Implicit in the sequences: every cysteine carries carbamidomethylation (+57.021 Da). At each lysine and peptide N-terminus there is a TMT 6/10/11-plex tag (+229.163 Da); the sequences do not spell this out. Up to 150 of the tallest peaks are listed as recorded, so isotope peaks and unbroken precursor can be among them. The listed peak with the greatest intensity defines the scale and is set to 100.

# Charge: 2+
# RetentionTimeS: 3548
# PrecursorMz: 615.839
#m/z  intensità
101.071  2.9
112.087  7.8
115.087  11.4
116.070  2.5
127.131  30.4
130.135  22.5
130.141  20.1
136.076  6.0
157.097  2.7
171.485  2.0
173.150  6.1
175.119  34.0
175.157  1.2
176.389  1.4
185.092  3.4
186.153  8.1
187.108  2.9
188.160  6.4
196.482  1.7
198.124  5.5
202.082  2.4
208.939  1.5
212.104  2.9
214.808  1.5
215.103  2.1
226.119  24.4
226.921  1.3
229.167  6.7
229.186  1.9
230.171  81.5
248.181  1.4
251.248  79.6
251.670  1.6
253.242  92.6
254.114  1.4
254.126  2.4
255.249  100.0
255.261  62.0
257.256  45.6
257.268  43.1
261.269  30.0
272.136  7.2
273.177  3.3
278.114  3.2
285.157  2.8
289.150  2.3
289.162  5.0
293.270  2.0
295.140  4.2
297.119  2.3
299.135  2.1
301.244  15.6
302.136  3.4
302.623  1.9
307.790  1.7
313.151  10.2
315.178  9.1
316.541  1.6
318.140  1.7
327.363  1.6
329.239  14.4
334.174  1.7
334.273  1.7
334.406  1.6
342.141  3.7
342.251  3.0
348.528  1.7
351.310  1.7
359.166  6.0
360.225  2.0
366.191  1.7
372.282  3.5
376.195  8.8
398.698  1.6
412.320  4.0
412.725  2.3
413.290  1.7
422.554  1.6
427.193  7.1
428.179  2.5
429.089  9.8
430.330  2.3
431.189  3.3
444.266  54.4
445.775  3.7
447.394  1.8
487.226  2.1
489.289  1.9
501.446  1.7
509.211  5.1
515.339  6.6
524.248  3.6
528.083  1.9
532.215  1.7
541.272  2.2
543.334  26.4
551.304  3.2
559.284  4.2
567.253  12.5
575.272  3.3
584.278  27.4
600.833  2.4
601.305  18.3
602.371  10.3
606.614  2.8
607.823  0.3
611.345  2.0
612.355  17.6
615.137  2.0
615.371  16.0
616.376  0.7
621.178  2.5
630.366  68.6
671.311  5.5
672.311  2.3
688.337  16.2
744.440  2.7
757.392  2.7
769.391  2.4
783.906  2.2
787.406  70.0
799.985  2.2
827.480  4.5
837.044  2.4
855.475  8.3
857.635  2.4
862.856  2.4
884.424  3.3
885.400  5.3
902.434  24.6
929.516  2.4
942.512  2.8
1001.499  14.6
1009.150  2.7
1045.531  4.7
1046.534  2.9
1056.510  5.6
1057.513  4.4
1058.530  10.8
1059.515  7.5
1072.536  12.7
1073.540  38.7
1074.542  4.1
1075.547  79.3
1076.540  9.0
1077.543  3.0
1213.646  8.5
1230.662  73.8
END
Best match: VDVSPQSNR [confident, 99%]
Elemental formula: C48[13C]4H88N15[15N]O18
Theoretical neutral mass: 1229.6567 Da
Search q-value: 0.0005
Protein match: Aconitase 2, mitochondrial (A0A3Q2FJS2)
Residues: 520-528
Species: Cyprinodon variegatus
Observed mass: 1229.663 Da
Residues the ladder does not order: P5-Q6
Fragment annotation: imm. Q = 101.07; imm. R-NH3 = 112.09; reporter ion = 127.13; reporter ion = 130.14; reporter ion = 130.14; y1 = 175.12; tag ion = 230.17; y2-NH3 = 272.14; y2 = 289.16; int. SPQ-H2O = 295.14; a1 = 301.24; int. DVS = 302.14; int. SPQ = 313.15; b1 = 329.24; y3-NH3 = 359.17; y3 = 376.20; int. PQSN = 427.19; b2 = 444.27; y4-NH3 = 487.23; a3 = 515.34; b3 = 543.33; y5-NH3 = 584.28; y5 = 601.31; a4 = 602.37; b4-H2O = 612.36; b4 = 630.37; y6-NH3 = 671.31; y6-NH3 13C = 672.31; y6 = 688.34; y7-H2O = 769.39; y7 = 787.41; a6 = 827.48; b6 = 855.48; y8-H2O = 884.42; y8-NH3 = 885.40; y8 = 902.43; b7 = 942.51; p = 1230.66

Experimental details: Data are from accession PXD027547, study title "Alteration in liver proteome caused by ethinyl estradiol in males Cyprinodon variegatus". The sample was prepared from Cyprinodon variegatus. Conditions of this sample: run type: fraction series; material: liver; sex: male; TMT mix: 5 ethinyl estradiol 100 ng/L pools and 5 solvent control (DMSO) pools; time: 7 days exposure. The enzyme used for digestion was trypsin. MS/MS acquired on LTQ Orbitrap Elite.